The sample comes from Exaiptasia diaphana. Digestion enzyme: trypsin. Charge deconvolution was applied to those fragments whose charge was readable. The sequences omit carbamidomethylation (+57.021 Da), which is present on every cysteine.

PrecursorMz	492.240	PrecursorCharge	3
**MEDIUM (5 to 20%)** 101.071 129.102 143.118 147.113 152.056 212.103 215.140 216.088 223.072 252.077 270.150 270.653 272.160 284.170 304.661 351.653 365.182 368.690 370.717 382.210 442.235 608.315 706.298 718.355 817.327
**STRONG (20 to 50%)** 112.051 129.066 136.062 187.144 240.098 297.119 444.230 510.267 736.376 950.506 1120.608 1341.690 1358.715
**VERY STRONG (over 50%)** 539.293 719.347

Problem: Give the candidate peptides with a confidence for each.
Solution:
1. QQGLTIQS[Phospho]PGTHK, 99%

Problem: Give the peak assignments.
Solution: 101.071 a1, 129.102 y1-H2O, 147.113 y1, 187.144 int(LT-CO), 215.140 int(LT), 240.098 b2-NH3, 270.150 y5^2, 272.160 int(GLT), 284.170 y2, 297.119 b3-NH3, 304.661 y6-H3PO4^2, 368.690 y7-H3PO4^2, 442.235 y4, 510.267 b5-H2O, 539.293 y5, 608.315 y6-H3PO4, 706.298 y6, 736.376 y7-H3PO4, 817.327 y7-NH3, 950.506 y9-H3PO4, 1120.608 y11-H3PO4

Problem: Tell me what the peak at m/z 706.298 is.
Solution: At m/z 706.298 the ion is y6, which denotes the last 6 residues (SPGTHK), charge 1+.

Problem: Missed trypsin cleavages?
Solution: Zero missed sites.

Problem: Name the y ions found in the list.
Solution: y1, y2, y4, y5 and y6.

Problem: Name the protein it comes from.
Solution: Sperm microtubule inner protein 1 C-terminal domain-containing protein (A0A913XLQ6), residues 48 to 60.